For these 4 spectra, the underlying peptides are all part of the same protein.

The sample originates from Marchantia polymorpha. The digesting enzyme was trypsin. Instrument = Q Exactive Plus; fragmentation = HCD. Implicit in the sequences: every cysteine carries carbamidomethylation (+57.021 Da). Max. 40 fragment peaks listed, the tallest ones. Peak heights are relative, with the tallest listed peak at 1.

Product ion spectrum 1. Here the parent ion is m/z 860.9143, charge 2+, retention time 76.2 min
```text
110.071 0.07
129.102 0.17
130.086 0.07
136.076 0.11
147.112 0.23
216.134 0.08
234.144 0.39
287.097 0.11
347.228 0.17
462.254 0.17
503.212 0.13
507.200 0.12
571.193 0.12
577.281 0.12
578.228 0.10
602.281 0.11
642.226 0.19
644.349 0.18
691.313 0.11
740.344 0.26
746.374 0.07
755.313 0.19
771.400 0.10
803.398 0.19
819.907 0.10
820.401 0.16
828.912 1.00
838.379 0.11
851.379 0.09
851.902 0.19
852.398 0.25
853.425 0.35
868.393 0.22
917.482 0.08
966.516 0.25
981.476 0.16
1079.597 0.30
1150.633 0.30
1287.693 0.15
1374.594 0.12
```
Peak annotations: 147.11 y1 | 234.14 y2 | 347.23 y3 | 462.25 y4 | 577.28 y5 | 740.34 y6 | 853.43 y7 | 966.52 y8 | 1079.60 y9 | 1150.63 y10 | 1287.69 y11 | 644.35 y11++ | 746.37 y13++ | 803.40 y14++ | 287.10 b3 | 571.19 b5 | 642.23 b6 | 755.31 b7 | 868.39 b8 | 981.48 b9 | 1374.59 b12 | 129.10 y1-H2O | 130.09 y1-NH3 | 216.13 y2-H2O | 771.40 y14-CH4SO++ | 578.23 b6-CH4SO | 691.31 b7-CH4SO | 917.48 b9-CH4SO | 828.91 p-CH4SO++ | 851.90 p-H2O++ | 852.40 p-NH3++ | 110.07 immonium H | 136.08 immonium Y
Leading candidate: DNGM[+15.9949]HALIIYDDLSK
Match confidence: 0.99

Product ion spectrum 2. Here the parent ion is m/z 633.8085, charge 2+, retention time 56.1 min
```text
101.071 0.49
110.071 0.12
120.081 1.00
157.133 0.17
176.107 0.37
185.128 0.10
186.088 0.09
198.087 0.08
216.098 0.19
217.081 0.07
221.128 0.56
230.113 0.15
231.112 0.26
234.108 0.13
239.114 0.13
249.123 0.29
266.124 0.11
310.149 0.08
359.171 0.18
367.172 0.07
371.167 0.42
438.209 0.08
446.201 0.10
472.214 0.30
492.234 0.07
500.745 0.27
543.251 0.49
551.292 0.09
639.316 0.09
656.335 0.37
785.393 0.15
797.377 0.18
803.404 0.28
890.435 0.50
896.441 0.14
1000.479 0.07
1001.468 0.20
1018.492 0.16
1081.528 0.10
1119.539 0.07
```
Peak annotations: 234.11 y2 | 371.17 y3 | 472.21 y4 | 543.25 y5 | 656.34 y6 | 803.40 y7 | 890.44 y8 | 1018.49 y9 | 1119.54 y10 | 249.12 b2 | 896.44 b8 | 216.10 y2-H2O | 217.08 y2-NH3 | 785.39 y7-H2O | 1000.48 y9-H2O | 1001.47 y9-NH3 | 500.75 y9-H2O++ | 231.11 b2-H2O | 359.17 b3-H2O | 446.20 b4-H2O | 221.13 a2 | 157.13 internal LA-CO | 185.13 internal LA | 230.11 internal TQ | 239.11 internal TH | 266.12 internal HQ | 310.15 internal ATH | 367.17 internal THQ | 438.21 internal ATHQ | 101.07 immonium Q | 110.07 immonium H | 120.08 immonium F
Leading candidate: FTQSFLATHQS
Match confidence: 0.99

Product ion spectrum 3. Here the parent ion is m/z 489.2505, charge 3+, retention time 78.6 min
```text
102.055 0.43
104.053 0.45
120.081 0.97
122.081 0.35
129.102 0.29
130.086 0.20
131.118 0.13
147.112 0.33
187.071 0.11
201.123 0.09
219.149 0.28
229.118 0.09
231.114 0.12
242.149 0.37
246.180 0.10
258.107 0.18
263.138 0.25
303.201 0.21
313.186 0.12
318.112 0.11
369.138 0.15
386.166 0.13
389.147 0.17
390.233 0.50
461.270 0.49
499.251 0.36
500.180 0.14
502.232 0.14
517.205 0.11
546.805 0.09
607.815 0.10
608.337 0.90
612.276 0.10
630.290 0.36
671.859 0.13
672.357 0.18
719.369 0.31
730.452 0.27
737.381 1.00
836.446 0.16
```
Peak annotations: 147.11 y1 | 246.18 y2 | 303.20 y3 | 390.23 y4 | 461.27 y5 | 608.34 y6 | 737.38 y7 | 836.45 y8 | 242.15 b2 | 313.19 b3 | 499.25 b5 | 630.29 b6 | 129.10 y1-H2O | 130.09 y1-NH3 | 719.37 y7-H2O | 612.28 b6-H2O | 187.07 internal GE | 201.12 internal VE-CO | 229.12 internal VE | 231.11 internal MV | 258.11 internal AGE | 318.11 internal GEM | 386.17 internal QAGE | 389.15 internal AGEM | 102.06 immonium E | 104.05 immonium M | 120.08 immonium F
Leading candidate: IQAGEMVEFASGVK
Match confidence: 0.99

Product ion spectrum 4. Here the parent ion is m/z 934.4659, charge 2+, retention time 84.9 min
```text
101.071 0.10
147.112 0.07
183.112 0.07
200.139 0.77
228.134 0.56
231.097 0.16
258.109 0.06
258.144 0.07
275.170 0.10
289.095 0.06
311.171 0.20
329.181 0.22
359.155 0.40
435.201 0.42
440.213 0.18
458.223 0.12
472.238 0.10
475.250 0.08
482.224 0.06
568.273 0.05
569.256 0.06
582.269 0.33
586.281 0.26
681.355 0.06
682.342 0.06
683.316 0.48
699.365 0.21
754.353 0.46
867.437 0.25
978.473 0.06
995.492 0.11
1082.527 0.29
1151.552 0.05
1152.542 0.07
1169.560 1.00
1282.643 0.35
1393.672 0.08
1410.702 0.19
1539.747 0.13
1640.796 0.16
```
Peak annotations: 147.11 y1 | 275.17 y2 | 435.20 y3 | 582.27 y4 | 683.32 y5 | 754.35 y6 | 867.44 y7 | 995.49 y8 | 1082.53 y9 | 1169.56 y10 | 1282.64 y11 | 1410.70 y12 | 1539.75 y13 | 1640.80 y14 | 228.13 b2 | 329.18 b3 | 458.22 b4 | 586.28 b5 | 699.37 b6 | 258.14 y2-NH3 | 978.47 y8-NH3 | 1151.55 y10-H2O | 1152.54 y10-NH3 | 1393.67 y12-NH3 | 311.17 b3-H2O | 440.21 b4-H2O | 568.27 b5-H2O | 569.26 b5-NH3 | 681.36 b6-H2O | 682.34 b6-NH3 | 200.14 a2 | 231.10 internal TE | 258.11 internal EQ | 289.10 internal CQ | 359.16 internal TEQ | 472.24 internal ITEQ | 101.07 immonium Q
Leading candidate: NITEQISSQLATFCQK
Match confidence: 0.99

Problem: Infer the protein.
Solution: ATP synthase subunit alpha, mitochondrial (ATPA, P26854).

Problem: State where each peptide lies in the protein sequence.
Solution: IQAGEMVEFASGVK (48-61), DNGMHALIIYDDLSK (261-275), NITEQISSQLATFCQK (487-502), FTQSFLATHQS (503-513).

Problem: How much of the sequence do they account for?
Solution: They cover 11% of the protein, 56 of its 513 residues.